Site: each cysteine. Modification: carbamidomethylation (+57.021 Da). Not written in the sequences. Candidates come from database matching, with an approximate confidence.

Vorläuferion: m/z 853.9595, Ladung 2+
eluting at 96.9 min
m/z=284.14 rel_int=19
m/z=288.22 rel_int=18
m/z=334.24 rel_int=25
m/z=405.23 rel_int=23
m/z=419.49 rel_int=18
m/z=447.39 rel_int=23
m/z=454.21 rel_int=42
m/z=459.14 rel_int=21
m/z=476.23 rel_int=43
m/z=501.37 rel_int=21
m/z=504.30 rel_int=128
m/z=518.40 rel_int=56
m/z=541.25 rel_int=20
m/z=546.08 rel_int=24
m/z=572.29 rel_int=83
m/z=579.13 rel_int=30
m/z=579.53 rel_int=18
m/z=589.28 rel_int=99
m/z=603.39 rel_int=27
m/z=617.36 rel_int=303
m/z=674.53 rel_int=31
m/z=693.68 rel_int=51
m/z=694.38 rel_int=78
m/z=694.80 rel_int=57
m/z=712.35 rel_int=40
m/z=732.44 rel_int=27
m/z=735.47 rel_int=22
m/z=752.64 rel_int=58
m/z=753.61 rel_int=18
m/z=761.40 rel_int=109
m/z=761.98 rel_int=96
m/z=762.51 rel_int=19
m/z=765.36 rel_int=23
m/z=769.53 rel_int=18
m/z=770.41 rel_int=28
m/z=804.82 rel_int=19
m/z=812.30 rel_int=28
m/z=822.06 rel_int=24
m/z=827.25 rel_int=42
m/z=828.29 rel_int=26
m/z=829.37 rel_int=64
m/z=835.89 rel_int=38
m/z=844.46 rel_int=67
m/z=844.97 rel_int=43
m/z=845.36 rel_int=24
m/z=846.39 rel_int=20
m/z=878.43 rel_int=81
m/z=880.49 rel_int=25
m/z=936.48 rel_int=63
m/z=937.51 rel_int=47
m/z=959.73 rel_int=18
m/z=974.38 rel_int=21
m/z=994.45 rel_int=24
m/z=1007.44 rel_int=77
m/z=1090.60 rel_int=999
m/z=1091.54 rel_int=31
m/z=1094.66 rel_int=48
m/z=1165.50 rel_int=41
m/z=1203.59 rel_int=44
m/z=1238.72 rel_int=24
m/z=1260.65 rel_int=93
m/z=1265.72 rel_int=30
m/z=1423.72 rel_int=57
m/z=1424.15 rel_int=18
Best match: IAVYGIPLDSVTTETK
Confidence in the match: 99%
Explained intensity: 54%
Backbone bonds with an ion: 7 of 15
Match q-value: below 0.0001
Protein: CCT-theta (AB1Y20_011007, A0AB34IKJ1)
Location: 245-260
Protein's organism: Prymnesium parvum
Stretches of unproven order: I1-A2, P7-L8, S10-K16
Labelled peaks: 284.14 is b_3; 447.39 is b_4; 476.23 is a_5; 504.30 is b_5; 589.28 is a_6; 617.36 is b_6; 712.35 is y_13++; 761.98 is y_14++; 765.36 is y_7; 844.97 is precursor-H2O++; 880.49 is y_8; 1090.60 is y_10; 1091.54 is y_10 M+1; 1203.59 is y_11; 1260.65 is y_12; 1423.72 is y_13

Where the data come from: Organism(s): Prymnesium parvum. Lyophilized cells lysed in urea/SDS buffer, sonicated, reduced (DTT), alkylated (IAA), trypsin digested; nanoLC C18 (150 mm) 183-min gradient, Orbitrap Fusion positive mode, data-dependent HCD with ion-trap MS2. Conditions of this sample: strain: 12B1; material: lyophilized cell pellet; extract: tryptic peptides (urea/SDS lysate). For digestion, trypsin was used. The measurements used Orbitrap Fusion as the mass spectrometer and CID for fragmentation. The fragment scans are low resolution (about ±0.5 m/z).